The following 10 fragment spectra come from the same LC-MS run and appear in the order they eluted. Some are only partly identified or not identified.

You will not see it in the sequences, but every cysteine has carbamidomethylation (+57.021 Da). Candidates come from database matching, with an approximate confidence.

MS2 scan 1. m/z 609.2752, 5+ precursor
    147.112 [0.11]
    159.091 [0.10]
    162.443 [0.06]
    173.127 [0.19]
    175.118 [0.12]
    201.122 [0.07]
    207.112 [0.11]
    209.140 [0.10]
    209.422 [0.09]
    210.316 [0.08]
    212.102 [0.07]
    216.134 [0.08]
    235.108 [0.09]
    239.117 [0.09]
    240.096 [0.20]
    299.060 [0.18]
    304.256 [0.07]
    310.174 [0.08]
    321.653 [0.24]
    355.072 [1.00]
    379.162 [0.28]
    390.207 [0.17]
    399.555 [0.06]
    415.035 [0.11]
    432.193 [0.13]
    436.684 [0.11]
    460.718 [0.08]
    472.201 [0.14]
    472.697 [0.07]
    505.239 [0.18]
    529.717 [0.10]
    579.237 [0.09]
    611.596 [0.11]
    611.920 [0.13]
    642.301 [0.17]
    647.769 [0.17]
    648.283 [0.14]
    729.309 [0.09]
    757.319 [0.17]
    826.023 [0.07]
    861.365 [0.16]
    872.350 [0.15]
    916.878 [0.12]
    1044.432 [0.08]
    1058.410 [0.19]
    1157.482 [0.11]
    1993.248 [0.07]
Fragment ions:
175.118 → y1 +R
390.207 → y3 +QS
505.239 → y4 +D
642.301 → y5 +H
321.653 → y5^2+
757.319 → y6 +D
379.162 → y6^2+
872.350 → y7 +N(deam)
436.684 → y7^2+
472.201 → y8^2+ +A
1058.410 → y9 +D
529.717 → y9^2+
1157.482 → y10 +V
579.237 → y10^2+
647.769 → y11^2+ +H
432.193 → y11^3+
729.309 → y12^2+ +Y
861.365 → y14^2+ +YT
916.878 → y15-NH3^2+
239.117 → b2-H2O
240.096 → b2-NH3
173.127 → SI-CO internal
201.122 → SI internal
207.112 → SF-CO internal
216.134 → SK internal
235.108 → SF internal
Assignment: QQTESKGSFSIQYTYHVDAN(deam)DHDQSR
Assignment confidence: 90%
Chemical formula: C128H188N38O49
Share of listed intensity explained: 57%
From protein: Semenogelin-1 (SEMG1, P04279)

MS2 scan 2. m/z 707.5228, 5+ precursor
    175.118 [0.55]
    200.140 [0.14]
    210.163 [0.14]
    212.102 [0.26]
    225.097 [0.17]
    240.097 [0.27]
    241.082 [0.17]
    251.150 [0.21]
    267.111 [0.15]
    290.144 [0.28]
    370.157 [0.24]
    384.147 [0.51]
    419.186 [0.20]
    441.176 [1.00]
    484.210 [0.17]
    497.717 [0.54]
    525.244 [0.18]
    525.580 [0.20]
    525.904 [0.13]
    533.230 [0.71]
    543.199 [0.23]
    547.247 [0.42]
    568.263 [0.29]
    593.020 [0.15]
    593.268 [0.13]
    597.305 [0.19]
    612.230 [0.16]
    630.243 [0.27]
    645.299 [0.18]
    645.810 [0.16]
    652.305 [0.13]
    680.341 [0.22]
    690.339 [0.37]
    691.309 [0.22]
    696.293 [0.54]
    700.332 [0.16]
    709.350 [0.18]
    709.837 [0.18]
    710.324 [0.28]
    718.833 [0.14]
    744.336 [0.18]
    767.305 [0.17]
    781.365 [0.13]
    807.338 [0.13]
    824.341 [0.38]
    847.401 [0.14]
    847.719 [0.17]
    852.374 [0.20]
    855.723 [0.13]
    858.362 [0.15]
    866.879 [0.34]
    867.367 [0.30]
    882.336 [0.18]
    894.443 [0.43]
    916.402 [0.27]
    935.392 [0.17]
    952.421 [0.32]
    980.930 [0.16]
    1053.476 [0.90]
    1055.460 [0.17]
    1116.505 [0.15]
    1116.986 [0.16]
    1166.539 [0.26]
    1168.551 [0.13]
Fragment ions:
175.118 → y1 +R
290.144 → y2 +D
419.186 → y3 +E
533.230 → y4 +N
696.293 → y5 +Y
824.341 → y6 +Q
952.421 → y7 +Q
1053.476 → y8 +T
1166.539 → y9 +L
652.305 → y10^2+ +H
866.879 → y14^2+
916.402 → y15^2+ +V
980.930 → y16^2+ +E
847.401 → y21^3+
630.243 → b6
767.305 → b7 +H
384.147 → b7^2+
441.176 → b8^2+ +N
497.717 → b9^2+ +I
547.247 → b10^2+ +V
718.833 → b13^2+ +ITE
525.244 → b14^3+ +H
568.263 → b15^3+ +E
744.336 → b20^3+
807.338 → y6-NH3
935.392 → y7-NH3
858.362 → y14-NH3^2+
240.097 → b2-H2O
241.082 → b2-NH3
543.199 → b5-H2O
612.230 → b6-H2O
645.299 → b12-H2O^2+
645.810 → b12-NH3^2+
709.837 → b13-H2O^2+
710.324 → b13-NH3^2+
251.150 → HL internal
525.580 → b14^3+ 13C
Assignment: QESSES(-h2o)HNIVITEHEVAQDDHLTQQYNEDR
Assignment confidence: 25%
Competing matches: QES(-h2o)SESHNIVITEHEVAQDDHLTQQYNEDR, probability 20%; QESS(-h2o)ESHNIVITEHEVAQDDHLTQQYNEDR, probability 20%; QESSE(-h2o)SHNIVITEHEVAQDDHLTQQYNEDR, probability 20%
From protein: Semenogelin-2 (SEMG2, Q02383)

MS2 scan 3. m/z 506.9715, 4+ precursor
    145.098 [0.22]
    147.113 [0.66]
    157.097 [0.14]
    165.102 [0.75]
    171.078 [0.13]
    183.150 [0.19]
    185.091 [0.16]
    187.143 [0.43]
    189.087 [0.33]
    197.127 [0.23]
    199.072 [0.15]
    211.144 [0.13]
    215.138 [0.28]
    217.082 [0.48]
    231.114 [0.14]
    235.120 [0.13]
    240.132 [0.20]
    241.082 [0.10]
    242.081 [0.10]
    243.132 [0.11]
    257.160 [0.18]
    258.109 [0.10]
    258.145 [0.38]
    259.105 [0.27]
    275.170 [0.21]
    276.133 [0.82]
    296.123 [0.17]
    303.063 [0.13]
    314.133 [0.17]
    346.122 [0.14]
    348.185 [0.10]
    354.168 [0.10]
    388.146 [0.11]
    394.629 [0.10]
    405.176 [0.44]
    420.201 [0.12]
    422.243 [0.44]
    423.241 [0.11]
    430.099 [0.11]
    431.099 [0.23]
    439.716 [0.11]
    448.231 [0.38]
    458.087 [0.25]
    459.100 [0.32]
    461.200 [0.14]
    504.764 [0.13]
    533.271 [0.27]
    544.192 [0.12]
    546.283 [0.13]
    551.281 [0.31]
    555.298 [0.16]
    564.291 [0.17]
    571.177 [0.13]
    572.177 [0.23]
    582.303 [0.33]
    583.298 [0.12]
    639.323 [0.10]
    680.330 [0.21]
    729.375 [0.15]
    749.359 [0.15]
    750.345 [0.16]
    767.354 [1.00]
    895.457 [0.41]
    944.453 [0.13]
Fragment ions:
147.113 → y1 +K
275.170 → y2 +Q
422.243 → y3 +F
551.281 → y4 +E
680.330 → y5 +E
767.354 → y6 +S
895.457 → y7 +K
448.231 → y7^2+
504.764 → y8^2+ +L
555.298 → y9^2+ +T
276.133 → b2 +FQ
458.087 → b3 +E(fe)
571.177 → b4 +L
257.160 → y2-H2O
258.145 → y2-NH3
533.271 → y4-H2O
749.359 → y6-H2O
750.345 → y6-NH3
439.716 → y7-NH3^2+
546.283 → y9-H2O^2+
259.105 → b2-NH3
430.099 → a3
187.143 → TL-CO internal
189.087 → ES-CO internal
197.127 → TL-H2O internal
199.072 → ES-H2O internal
215.138 → TL internal
217.082 → ES internal
243.132 → LE internal
346.122 → ESE internal
405.176 → EFQ internal
Assignment: FQELESETLKSEEFQK with an iron(III) ion in place of three protons (+52.911 Da); the site is not settled
Assignment confidence: 90%
From protein: Prostatic acid phosphatase (ACP3, P15309)

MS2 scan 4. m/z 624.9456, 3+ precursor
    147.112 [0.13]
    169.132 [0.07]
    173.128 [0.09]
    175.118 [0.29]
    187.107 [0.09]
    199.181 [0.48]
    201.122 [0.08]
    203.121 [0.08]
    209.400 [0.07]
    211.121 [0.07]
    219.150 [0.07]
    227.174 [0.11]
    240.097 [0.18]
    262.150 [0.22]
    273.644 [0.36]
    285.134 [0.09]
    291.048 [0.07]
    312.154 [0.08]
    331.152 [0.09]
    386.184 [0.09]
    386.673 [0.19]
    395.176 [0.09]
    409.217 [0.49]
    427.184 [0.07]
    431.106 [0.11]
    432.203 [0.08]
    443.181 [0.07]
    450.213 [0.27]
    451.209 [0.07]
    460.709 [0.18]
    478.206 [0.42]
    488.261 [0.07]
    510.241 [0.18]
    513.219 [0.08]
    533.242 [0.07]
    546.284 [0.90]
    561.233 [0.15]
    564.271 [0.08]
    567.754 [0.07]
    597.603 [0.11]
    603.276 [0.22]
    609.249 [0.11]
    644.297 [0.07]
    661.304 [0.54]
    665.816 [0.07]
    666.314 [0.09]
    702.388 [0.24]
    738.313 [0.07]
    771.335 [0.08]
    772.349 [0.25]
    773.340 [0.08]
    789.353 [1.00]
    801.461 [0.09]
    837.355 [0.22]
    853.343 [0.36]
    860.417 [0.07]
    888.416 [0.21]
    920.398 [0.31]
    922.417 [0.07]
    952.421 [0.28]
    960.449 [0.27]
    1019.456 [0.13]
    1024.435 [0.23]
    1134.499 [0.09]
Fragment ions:
175.118 → y1 +R
533.242 → y4 +DGW
661.304 → y5 +Q
331.152 → y5^2+
510.241 → y8^2+ +RMA
1134.499 → y9 +D
567.754 → y9^2+
603.276 → y10^2+ +A
Assignment: LFM(ox)EMADRMAQDGWR
Assignment confidence: 55%
Competing matches: LFMEM(ox)ADRMAQDGWR, probability 25%

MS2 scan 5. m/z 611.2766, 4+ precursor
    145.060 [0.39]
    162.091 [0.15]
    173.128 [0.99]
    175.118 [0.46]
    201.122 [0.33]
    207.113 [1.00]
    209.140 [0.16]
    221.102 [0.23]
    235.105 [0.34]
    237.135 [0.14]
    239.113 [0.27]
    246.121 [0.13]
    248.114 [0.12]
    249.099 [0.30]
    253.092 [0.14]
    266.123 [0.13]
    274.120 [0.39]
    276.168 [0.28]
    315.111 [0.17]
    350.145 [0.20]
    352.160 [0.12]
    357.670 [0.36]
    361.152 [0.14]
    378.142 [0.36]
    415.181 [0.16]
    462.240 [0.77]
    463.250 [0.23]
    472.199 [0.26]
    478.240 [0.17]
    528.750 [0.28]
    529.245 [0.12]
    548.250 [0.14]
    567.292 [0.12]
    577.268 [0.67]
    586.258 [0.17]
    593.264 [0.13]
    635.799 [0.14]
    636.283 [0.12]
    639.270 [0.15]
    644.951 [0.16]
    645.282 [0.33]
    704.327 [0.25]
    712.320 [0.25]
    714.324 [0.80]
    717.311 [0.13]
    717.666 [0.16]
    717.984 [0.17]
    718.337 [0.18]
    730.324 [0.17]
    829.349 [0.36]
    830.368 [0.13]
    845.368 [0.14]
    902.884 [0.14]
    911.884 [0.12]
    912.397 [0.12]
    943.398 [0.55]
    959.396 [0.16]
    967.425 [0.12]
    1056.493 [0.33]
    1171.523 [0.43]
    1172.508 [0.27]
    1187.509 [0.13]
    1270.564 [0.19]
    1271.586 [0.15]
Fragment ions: no assignments
Assignment: none found

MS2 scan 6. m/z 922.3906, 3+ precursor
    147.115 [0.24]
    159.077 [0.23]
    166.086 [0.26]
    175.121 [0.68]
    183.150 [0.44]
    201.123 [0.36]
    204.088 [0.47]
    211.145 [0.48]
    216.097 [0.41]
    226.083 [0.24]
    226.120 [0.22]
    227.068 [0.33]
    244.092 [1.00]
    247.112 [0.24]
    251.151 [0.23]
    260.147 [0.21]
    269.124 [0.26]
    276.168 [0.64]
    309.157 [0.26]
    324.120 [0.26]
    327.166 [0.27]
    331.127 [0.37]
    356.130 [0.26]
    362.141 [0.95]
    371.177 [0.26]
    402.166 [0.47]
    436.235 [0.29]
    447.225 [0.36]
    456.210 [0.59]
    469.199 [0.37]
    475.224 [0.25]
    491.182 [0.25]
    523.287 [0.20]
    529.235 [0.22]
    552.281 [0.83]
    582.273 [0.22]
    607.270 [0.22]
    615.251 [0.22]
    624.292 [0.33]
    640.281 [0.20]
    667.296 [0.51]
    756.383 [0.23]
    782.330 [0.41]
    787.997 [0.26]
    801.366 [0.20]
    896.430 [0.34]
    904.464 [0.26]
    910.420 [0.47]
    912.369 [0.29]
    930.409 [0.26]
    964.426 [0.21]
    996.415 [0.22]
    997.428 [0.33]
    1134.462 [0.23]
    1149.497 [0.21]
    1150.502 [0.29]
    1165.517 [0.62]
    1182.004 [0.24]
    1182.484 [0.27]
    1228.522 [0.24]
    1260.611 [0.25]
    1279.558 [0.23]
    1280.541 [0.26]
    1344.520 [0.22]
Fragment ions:
175.121 → y1 +R
276.168 → y2 +T
552.281 → y4 +FE
667.296 → y5 +D
782.330 → y6 +D
910.420 → y7 +K
529.235 → y8^2+ +M(ox)
1228.522 → y10 +GN
996.415 → y17^2+
159.077 → b2 +AS
402.166 → b4 +QD
1279.558 → y11-CH4SO
269.124 → b3-H2O
331.127 → SQD internal
371.177 → PLC internal
Assignment: ASQDPLCGLCGNFN(deam)GNM(ox)KDDFETR via the M+2 peak
Assignment confidence: 70%
Competing matches: ASQDPLCGLCGN(deam)FNGNM(ox)KDDFETR via the M+2 peak, probability 15%
From protein: Mucin-6 (MUC6, Q6W4X9)

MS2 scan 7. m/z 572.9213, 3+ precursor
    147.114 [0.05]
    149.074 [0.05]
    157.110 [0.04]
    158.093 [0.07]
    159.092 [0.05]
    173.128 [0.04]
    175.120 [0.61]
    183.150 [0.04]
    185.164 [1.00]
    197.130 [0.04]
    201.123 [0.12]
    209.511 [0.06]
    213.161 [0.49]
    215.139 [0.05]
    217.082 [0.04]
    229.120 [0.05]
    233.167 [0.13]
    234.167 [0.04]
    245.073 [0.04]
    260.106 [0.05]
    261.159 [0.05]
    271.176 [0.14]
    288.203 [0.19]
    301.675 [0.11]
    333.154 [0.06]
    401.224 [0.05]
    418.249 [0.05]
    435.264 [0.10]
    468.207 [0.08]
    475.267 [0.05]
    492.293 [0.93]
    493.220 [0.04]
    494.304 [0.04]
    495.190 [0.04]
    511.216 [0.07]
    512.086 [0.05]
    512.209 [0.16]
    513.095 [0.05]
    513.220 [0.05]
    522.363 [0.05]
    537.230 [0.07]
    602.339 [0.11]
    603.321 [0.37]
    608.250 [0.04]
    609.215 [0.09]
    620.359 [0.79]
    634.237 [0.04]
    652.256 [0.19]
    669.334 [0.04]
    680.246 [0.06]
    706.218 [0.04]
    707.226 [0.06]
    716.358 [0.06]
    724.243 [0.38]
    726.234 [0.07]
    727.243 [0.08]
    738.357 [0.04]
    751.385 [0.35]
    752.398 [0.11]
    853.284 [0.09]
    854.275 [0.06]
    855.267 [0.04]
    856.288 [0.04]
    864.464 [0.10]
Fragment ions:
175.120 → y1 +R
288.203 → y2 +I
435.264 → y3 +F
492.293 → y4 +G
620.359 → y5 +Q
751.385 → y6 +M
864.464 → y7 +I
213.161 → b2 +VL
609.215 → b5 +VE(fe)D
724.243 → b6 +D
853.284 → b7 +E
157.110 → y1-H2O
158.093 → y1-NH3
271.176 → y2-NH3
418.249 → y3-NH3
475.267 → y4-NH3
603.321 → y5-NH3
706.218 → b6-H2O
185.164 → a2
233.167 → FI-CO internal
260.106 → MQ internal
261.159 → FI internal
512.086 → VE(fe)DD internal
Assignment: VLVEDDEIMQGFIR and an iron(III) ion in place of three protons (+52.911 Da), position not fixed by the fragments
Assignment confidence: 90%
From protein: Glycodelin (PAEP, P09466)

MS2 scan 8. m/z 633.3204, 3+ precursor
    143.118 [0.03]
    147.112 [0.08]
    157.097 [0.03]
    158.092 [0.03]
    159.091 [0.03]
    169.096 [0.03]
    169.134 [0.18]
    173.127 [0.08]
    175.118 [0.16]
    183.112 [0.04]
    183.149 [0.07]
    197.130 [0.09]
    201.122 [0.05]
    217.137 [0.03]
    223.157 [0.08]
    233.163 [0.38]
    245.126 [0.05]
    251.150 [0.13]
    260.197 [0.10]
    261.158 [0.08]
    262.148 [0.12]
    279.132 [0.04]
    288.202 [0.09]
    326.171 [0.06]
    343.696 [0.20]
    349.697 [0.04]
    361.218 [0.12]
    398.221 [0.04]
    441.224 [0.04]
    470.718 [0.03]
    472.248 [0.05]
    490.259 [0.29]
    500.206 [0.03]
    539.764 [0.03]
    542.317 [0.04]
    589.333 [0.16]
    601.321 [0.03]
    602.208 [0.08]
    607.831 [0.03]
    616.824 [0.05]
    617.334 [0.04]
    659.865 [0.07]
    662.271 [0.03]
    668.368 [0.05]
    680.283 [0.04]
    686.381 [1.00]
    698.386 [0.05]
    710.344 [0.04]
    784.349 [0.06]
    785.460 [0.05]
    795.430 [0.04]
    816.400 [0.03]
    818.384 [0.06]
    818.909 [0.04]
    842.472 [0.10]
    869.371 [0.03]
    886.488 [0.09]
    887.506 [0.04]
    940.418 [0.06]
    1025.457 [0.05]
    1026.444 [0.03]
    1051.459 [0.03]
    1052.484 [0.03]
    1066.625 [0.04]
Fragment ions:
175.118 → y1 +R
262.148 → y2 +S
361.218 → y3 +V
490.259 → y4 +E
589.333 → y5 +V
686.381 → y6 +P
343.696 → y6^2+
785.460 → y7 +V
886.488 → y8 +T
261.158 → b2 +LF
602.208 → b5 +DSD(al)
158.092 → y1-NH3
245.126 → y2-NH3
472.248 → y4-H2O
668.368 → y6-H2O
233.163 → a2
169.134 → VP-CO internal
173.127 → TV-CO internal
183.112 → TV-H2O internal
197.130 → VP internal
201.122 → TV internal
326.171 → PVE internal
Assignment: LFDSDPITVTVPVEVSR, carrying an aluminium ion in place of three protons (+23.958 Da) at an undetermined site
Assignment confidence: 90%
From protein: Clusterin (CLU, P10909)

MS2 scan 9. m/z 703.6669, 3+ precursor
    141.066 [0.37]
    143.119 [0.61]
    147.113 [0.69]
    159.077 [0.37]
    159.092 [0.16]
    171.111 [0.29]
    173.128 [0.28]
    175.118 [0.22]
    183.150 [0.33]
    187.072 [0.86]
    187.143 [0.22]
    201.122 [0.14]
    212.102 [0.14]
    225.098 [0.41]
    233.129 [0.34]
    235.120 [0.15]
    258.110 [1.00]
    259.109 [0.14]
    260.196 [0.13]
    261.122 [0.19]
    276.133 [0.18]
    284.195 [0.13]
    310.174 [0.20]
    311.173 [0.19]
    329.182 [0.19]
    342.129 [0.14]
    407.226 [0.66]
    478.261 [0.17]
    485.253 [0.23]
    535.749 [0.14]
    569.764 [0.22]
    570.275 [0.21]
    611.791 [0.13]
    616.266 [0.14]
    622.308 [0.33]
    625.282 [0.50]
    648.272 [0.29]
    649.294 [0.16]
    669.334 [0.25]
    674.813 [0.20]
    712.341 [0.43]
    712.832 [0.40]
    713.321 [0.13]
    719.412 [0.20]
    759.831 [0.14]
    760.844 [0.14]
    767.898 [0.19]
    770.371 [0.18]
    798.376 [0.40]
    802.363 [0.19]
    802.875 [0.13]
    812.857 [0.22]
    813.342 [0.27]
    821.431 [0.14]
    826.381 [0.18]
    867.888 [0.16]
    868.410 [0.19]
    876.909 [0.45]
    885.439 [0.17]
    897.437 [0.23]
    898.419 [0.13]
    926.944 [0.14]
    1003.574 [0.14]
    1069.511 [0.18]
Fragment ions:
147.113 → y1 +K
310.174 → y2 +Y
407.226 → y3 +P
478.261 → y4 +A
719.412 → y7 +AGL
712.341 → y13^2+
826.381 → y15^2+ +LD
876.909 → y16^2+ +T
187.072 → b2 +AD
258.110 → b3 +A
674.813 → y12-H2O^2+
760.844 → y14-H2O^2+
868.410 → y16-NH3^2+
159.077 → a2
Assignment: ADAVTLDGGFIYEAGLAPYK with a calcium ion in place of two protons (+37.947 Da); the site is not settled
Assignment confidence: 90%
From protein: Lactotransferrin (LTF, P02788)

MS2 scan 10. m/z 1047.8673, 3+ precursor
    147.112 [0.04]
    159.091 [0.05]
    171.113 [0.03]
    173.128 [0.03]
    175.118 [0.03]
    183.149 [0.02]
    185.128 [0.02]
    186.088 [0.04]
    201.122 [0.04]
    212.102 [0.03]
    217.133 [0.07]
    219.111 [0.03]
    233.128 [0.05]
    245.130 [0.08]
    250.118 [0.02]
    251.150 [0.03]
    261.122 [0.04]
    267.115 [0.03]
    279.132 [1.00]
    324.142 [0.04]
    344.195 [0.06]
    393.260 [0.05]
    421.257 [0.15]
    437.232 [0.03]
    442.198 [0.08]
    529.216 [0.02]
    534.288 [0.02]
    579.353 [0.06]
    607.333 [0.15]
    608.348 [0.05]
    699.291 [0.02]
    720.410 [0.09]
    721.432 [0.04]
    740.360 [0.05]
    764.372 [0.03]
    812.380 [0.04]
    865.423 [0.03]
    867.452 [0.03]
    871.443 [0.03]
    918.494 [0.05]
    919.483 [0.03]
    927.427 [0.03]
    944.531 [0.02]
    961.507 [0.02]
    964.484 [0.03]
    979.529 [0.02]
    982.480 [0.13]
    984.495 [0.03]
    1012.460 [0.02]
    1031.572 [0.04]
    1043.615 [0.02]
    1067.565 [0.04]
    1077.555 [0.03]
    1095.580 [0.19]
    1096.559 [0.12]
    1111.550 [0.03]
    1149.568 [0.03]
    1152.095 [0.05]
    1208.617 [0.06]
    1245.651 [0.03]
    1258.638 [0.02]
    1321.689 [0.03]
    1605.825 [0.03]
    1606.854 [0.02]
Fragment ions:
279.132 → y2 +PY
442.198 → y3 +Y
171.113 → b2 +AV
421.257 → b4 +IH
607.333 → b5 +W
720.410 → b6 +I
867.452 → b7 +M(ox)
982.480 → b8 +D
1095.580 → b9 +I
1152.095 → b21^2+
1208.617 → b22^2+ +L
261.122 → y2-H2O
964.484 → b8-H2O
1031.572 → b9-CH4SO
1077.555 → b9-H2O
1321.689 → b11-H2O
393.260 → a4
1067.565 → a9
173.128 → LS-CO internal
186.088 → AN internal
201.122 → LS internal
217.133 → PF-CO internal
245.130 → PF internal
251.150 → IH internal
324.142 → HW internal
344.195 → PFV internal
437.232 → IHW internal
159.091 → imm. W
Assignment: AVIHWIM(ox)DIPFVLSANLHGGDLVANYPY
Assignment confidence: 90%
Chemical formula: C148H217N35O39S
Share of listed intensity explained: 70%
From protein: Carboxypeptidase E (CPE, P16870)

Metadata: This one is from Homo sapiens. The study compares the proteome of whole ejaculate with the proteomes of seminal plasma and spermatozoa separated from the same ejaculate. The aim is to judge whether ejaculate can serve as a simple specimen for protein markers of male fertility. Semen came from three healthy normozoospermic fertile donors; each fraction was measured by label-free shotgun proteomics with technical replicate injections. Cleavage enzyme: trypsin. The measurements were made on Q Exactive HF.